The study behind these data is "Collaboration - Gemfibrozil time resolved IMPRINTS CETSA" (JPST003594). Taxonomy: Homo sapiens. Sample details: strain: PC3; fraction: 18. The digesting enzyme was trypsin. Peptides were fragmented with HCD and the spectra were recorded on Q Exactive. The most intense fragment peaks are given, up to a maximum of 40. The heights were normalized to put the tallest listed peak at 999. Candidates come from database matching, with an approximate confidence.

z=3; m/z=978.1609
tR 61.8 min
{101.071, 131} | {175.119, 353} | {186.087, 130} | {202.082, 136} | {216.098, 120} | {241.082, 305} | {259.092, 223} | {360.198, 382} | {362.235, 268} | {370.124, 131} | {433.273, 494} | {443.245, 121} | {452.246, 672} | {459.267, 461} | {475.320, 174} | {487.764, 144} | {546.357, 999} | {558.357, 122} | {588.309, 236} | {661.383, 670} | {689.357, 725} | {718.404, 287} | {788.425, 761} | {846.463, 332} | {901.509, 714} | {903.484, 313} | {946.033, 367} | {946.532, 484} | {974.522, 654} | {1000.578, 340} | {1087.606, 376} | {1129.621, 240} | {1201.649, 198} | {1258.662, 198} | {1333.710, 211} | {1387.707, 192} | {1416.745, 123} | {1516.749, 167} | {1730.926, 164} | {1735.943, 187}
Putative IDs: {"[TMTpro]-GALN[Deamidated]GQGALNSQEEEEVIVTEVGQR": "confident"}
Calculated mass: 2931.4746 Da
Precursor error: -4.7 ppm
Explained intensity: 83%
Backbone bonds with an ion: 22 of 24
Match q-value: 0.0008
From protein: A-kinase anchor protein 12 (AKAP12, Q02952)
Organism: Homo sapiens
Measured neutral mass: 2931.461 Da
Fragment annotation:
175.119: y1
360.198: y3
459.267: y4
588.309: y5
689.357: y6
788.425: y7
901.509: y8
1000.578: y9
1129.621: y10
1258.662: y11
1387.707: y12
1516.749: y13
362.235: b1
433.273: b2
546.357: b3
661.383: b4
718.404: b5
846.463: b6
903.484: b7
974.522: b8
1087.606: b9
1201.649: b10
1416.745: b12
946.532: a8
186.087: int GQ
202.082: int NS
216.098: int SQ
241.082: int EE-H2O
259.092: int EE
101.071: imm Q